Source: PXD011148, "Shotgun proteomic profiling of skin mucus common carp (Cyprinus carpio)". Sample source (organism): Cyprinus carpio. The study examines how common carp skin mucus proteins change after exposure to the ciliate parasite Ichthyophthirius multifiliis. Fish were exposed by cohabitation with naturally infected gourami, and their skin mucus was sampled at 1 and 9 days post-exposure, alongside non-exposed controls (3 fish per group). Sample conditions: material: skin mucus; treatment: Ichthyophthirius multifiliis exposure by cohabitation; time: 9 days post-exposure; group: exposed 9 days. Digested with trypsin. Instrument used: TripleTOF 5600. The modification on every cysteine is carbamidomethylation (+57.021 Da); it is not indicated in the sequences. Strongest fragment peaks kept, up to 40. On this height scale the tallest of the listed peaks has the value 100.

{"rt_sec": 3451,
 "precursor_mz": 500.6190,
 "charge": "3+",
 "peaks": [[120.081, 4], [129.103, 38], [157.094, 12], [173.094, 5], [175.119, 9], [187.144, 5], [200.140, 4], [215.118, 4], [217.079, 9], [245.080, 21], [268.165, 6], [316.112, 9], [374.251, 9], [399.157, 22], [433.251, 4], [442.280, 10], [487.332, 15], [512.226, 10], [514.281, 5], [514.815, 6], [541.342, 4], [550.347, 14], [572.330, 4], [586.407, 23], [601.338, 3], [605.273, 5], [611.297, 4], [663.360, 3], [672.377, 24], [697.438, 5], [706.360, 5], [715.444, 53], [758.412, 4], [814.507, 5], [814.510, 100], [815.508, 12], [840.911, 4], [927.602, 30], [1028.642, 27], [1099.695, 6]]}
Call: GVDEATIVEVIAKR [70%] / GVDEATIVEVLAKR [30%]
Annotation, taking the likeliest candidate: y1+ at 175.119 | y3+ at 374.251 | y4+ at 487.332 | y5+ at 586.407 | y6+ at 715.444 | y7+ at 814.510 | y8+ at 927.602 | y9+ at 1028.642 | y10+ at 1099.695 | y10++ at 550.347 | y12++ at 672.377 | b13++ at 663.360 | y6-H2O+ at 697.438 | y10-H2O++ at 541.342 | a2+ at 129.103 | int. AK at 200.140 | int. DEA at 316.112 | y7+ iso1 at 815.508